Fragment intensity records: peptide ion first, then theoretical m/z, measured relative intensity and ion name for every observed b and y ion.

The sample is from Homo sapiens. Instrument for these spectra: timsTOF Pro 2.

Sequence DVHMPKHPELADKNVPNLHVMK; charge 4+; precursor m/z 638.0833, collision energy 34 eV
* 278.153 (52%) = y2
* 314.186 (67%) = y5(2+)
* 352.162 (49%) = b3
* 377.222 (5%) = y3
* 419.734 (62%) = y7(2+)
* 423.208 (45%) = b7(2+)
* 469.268 (28%) = y8(2+)
* 471.734 (74%) = b8(2+)
* 483.202 (51%) = b4
* 514.281 (56%) = y4
* 536.256 (55%) = b9(2+)
* 580.255 (24%) = b5
* 592.798 (47%) = b10(2+)
* 627.365 (36%) = y5
* 685.830 (72%) = b12(2+)
* 708.350 (15%) = b6
* 739.911 (44%) = y13(2+)
* 741.408 (24%) = y6
* 749.877 (58%) = b13(2+)
* 804.432 (31%) = y14(2+)
* 806.899 (46%) = b14(2+)
* 838.460 (100%) = y7
* 845.409 (37%) = b7
* 852.959 (28%) = y15(2+)
* 856.433 (46%) = b15(2+)
* 921.488 (11%) = y16(2+)
* 937.529 (28%) = y8
* 1018.523 (26%) = b18(2+)
* 1034.062 (28%) = y18(2+)
* 1051.572 (27%) = y9
* 1255.625 (29%) = b11

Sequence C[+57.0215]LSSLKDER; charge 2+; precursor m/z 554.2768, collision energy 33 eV
* 274.122 (21%) = b2
* 304.162 (42%) = y2
* 361.154 (30%) = b3
* 419.188 (11%) = y3
* 448.186 (19%) = b4
* 547.283 (52%) = y4
* 561.270 (15%) = b5
* 660.367 (18%) = y5
* 689.365 (19%) = b6
* 747.400 (77%) = y6
* 804.392 (26%) = b7
* 834.432 (100%) = y7
* 933.435 (17%) = b8
* 947.516 (24%) = y8

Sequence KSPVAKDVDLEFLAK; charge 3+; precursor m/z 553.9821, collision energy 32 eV
* 363.711 (33%) = b7(2+)
* 412.255 (33%) = b4
* 413.245 (56%) = b8(2+)
* 470.759 (32%) = b9(2+)
* 478.302 (74%) = y4
* 483.293 (50%) = b5
* 527.301 (39%) = b10(2+)
* 589.327 (47%) = y10(2+)
* 591.822 (53%) = b11(2+)
* 607.345 (100%) = y5
* 611.388 (24%) = b6
* 624.845 (41%) = y11(2+)
* 665.356 (37%) = b12(2+)
* 674.380 (33%) = y12(2+)
* 720.429 (51%) = y6
* 721.898 (57%) = b13(2+)
* 722.906 (90%) = y13(2+)
* 726.414 (69%) = b7
* 757.417 (32%) = b14(2+)
* 766.422 (45%) = y14(2+)
* 825.483 (19%) = b8
* 835.456 (73%) = y7
* 934.524 (34%) = y8
* 940.510 (16%) = b9
* 1049.551 (17%) = y9
* 1053.594 (37%) = b10
* 1177.646 (27%) = y10
* 1182.636 (15%) = b11
* 1248.683 (31%) = y11
* 1329.705 (24%) = b12

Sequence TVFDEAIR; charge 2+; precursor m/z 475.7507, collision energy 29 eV
* 359.240 (41%) = y3
* 488.283 (53%) = y4
* 603.310 (34%) = y5
* 750.378 (100%) = y6
* 776.383 (6%) = b7
* 849.446 (34%) = y7

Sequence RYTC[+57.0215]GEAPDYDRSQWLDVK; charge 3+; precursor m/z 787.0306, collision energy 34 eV
* 246.181 (80%) = y2
* 767.314 (72%) = b6
* 786.331 (100%) = b13(2+)
* 999.942 (60%) = b16(2+)
* 1050.431 (63%) = b9
* 1057.455 (37%) = b17(2+)
* 1309.654 (40%) = y10

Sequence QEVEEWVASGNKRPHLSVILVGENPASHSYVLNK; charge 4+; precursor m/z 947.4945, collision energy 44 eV
* 258.108 (64%) = b2
* 261.156 (44%) = y2
* 357.177 (87%) = b3
* 374.240 (72%) = y3
* 473.308 (56%) = y4
* 486.219 (32%) = b4
* 558.296 (60%) = y10(2+)
* 615.317 (88%) = y11(2+)
* 708.349 (56%) = y13(2+)
* 723.404 (66%) = y6
* 860.462 (72%) = y7
* 947.495 (93%) = y8
* 971.447 (28%) = b8
* 1024.021 (100%) = b18(2+)
* 1115.584 (36%) = y10
* 1137.105 (49%) = b20(2+)
* 1137.616 (36%) = y21(2+)
* 1186.640 (55%) = b21(2+)
* 1215.150 (49%) = b22(2+)
* 1279.672 (63%) = b23(2+)
* 1336.693 (31%) = b24(2+)
* 1358.670 (19%) = y12
* 1408.762 (31%) = y26(2+)
* 1415.691 (26%) = y13
* 1420.738 (59%) = b26(2+)

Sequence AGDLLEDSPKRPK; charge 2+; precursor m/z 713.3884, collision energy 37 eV
* 244.166 (100%) = y2
* 357.177 (81%) = b4
* 400.267 (59%) = y3
* 470.261 (78%) = b5
* 625.414 (93%) = y5
* 712.446 (12%) = y6
* 801.362 (61%) = b8
* 827.473 (43%) = y7
* 956.516 (32%) = y8
* 1026.510 (97%) = b10
* 1069.600 (59%) = y9
* 1182.611 (23%) = b11

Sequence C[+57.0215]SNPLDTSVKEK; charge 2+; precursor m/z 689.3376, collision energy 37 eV
* 276.155 (43%) = y2
* 362.113 (42%) = b3
* 404.250 (51%) = y3
* 459.166 (42%) = b4
* 503.319 (37%) = y4
* 572.250 (48%) = b5
* 590.351 (68%) = y5
* 687.277 (88%) = b6
* 691.398 (78%) = y6
* 788.324 (69%) = b7
* 806.425 (38%) = y7
* 875.356 (38%) = b8
* 919.509 (47%) = y8
* 1016.562 (100%) = y9
* 1130.605 (59%) = y10
* 1217.637 (56%) = y11

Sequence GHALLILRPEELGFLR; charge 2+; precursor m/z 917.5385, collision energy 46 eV
* 266.125 (100%) = b3
* 605.377 (26%) = y5
* 734.420 (43%) = y6
* 960.515 (19%) = y8
* 1100.657 (28%) = b10
* 1229.700 (44%) = y10
* 1399.806 (39%) = b13
* 1659.958 (8%) = b15

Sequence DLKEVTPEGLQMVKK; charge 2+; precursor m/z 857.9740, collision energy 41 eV
* 275.208 (93%) = y2
* 357.213 (53%) = b3
* 486.256 (55%) = b4
* 585.324 (100%) = b5
* 633.375 (91%) = y5
* 686.372 (63%) = b6
* 803.481 (47%) = y7
* 1029.576 (65%) = y9
* 1082.573 (25%) = b10
* 1130.624 (57%) = y10
* 1229.692 (69%) = y11
* 1358.735 (18%) = y12
* 1440.740 (51%) = b13

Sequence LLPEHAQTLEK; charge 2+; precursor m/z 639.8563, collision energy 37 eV
* 590.330 (56%) = b5
* 689.383 (88%) = y6
* 826.442 (50%) = y7
* 890.473 (100%) = b8
* 955.484 (14%) = y8
* 1052.537 (35%) = y9
* 1165.621 (100%) = y10

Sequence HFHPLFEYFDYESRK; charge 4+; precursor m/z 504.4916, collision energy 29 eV
* 285.135 (11%) = b2
* 341.680 (51%) = y5(2+)
* 390.203 (24%) = b6(2+)
* 390.246 (31%) = y3
* 422.194 (26%) = b3
* 454.724 (100%) = b7(2+)
* 472.727 (26%) = y7(2+)
* 519.289 (50%) = y4
* 536.256 (17%) = b8(2+)
* 554.259 (29%) = y8(2+)
* 609.790 (29%) = b9(2+)
* 632.330 (28%) = b5
* 667.304 (48%) = b10(2+)
* 682.352 (22%) = y5
* 692.314 (28%) = y10(2+)
* 779.399 (26%) = b6
* 797.379 (39%) = y6
* 797.383 (19%) = y12(2+)
* 908.441 (16%) = b7
* 944.447 (23%) = y7
* 1071.505 (37%) = b8
* 1107.510 (7%) = y8
* 1218.573 (5%) = b9